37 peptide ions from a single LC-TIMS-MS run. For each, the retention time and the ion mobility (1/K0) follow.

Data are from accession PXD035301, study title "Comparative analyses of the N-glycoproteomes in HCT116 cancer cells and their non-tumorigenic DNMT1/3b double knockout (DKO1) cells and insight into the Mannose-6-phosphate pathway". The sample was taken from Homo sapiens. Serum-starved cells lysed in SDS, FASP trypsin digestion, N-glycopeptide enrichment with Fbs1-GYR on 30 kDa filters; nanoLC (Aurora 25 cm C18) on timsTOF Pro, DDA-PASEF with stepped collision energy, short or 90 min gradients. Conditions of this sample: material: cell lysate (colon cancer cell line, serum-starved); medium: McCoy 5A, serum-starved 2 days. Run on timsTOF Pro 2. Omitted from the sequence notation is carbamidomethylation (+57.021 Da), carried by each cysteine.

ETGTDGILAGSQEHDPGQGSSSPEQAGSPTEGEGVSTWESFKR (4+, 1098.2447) RT 31.0 min; 1/K0 = 1.112
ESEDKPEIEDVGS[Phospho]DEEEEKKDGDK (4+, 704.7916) RT 14.8 min; 1/K0 = 0.862
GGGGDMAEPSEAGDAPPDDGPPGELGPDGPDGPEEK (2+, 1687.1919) RT 29.1 min; 1/K0 = 1.392
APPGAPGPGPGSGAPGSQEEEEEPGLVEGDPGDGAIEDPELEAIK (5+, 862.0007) RT 40.5 min; 1/K0 = 1.090
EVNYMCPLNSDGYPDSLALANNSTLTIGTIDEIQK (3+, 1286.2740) RT 49.4 min; 1/K0 = 1.170
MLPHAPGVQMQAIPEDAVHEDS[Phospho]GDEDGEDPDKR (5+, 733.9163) RT 30.3 min; 1/K0 = 0.965
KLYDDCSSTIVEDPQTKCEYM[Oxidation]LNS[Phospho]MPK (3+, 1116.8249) RT 37.8 min; 1/K0 = 1.220
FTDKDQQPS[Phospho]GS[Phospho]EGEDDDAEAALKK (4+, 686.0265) RT 19.4 min; 1/K0 = 0.853
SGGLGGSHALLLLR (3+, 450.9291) RT 29.5 min; 1/K0 = 0.761
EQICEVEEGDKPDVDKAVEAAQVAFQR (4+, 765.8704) RT 36.4 min; 1/K0 = 0.977
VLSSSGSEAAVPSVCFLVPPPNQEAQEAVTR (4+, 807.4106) RT 42.9 min; 1/K0 = 0.983
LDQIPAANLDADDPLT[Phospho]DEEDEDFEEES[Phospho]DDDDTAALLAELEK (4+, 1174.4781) RT 52.7 min; 1/K0 = 1.110
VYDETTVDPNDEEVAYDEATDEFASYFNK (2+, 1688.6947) RT 48.8 min; 1/K0 = 1.424
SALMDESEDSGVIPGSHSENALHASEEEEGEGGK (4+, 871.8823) RT 26.5 min; 1/K0 = 1.017
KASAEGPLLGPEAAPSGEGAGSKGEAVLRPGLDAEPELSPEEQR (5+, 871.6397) RT 32.2 min; 1/K0 = 1.108
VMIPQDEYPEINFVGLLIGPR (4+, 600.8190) RT 51.7 min; 1/K0 = 0.878
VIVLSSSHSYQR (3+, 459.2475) RT 14.8 min; 1/K0 = 0.786
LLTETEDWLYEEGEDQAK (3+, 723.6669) RT 38.8 min; 1/K0 = 0.950
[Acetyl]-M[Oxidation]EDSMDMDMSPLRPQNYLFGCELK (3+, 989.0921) RT 48.8 min; 1/K0 = 1.038
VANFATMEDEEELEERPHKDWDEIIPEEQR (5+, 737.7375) RT 35.7 min; 1/K0 = 0.918
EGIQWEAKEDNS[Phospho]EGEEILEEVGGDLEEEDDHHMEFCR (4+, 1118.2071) RT 45.8 min; 1/K0 = 1.191
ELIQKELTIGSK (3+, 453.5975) RT 22.6 min; 1/K0 = 0.729
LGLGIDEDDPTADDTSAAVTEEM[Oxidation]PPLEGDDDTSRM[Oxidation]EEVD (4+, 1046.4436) RT 40.4 min; 1/K0 = 1.132
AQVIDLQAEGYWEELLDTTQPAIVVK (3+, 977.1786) RT 50.9 min; 1/K0 = 1.156
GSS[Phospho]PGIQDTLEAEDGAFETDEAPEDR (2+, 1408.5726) RT 39.6 min; 1/K0 = 1.355
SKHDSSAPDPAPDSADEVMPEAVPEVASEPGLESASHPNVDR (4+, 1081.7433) RT 32.2 min; 1/K0 = 1.173
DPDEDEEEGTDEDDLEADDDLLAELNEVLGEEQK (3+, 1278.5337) RT 52.2 min; 1/K0 = 1.112
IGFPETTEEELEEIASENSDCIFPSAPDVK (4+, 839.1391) RT 49.9 min; 1/K0 = 1.026
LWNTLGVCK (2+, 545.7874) RT 26.6 min; 1/K0 = 0.858
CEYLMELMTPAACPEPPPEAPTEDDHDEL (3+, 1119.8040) RT 52.1 min; 1/K0 = 1.074
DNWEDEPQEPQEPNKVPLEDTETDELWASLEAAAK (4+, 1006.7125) RT 48.9 min; 1/K0 = 1.031
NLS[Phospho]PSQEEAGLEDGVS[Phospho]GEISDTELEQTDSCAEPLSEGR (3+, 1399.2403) RT 45.3 min; 1/K0 = 1.174
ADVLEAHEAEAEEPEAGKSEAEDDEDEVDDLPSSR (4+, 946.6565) RT 27.0 min; 1/K0 = 0.957
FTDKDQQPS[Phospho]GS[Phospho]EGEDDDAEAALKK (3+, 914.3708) RT 19.5 min; 1/K0 = 0.950
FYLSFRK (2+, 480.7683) RT 21.0 min; 1/K0 = 0.823
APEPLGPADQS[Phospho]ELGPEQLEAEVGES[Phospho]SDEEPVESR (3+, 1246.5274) RT 45.4 min; 1/K0 = 1.110
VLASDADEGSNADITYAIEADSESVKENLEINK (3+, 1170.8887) RT 42.8 min; 1/K0 = 1.196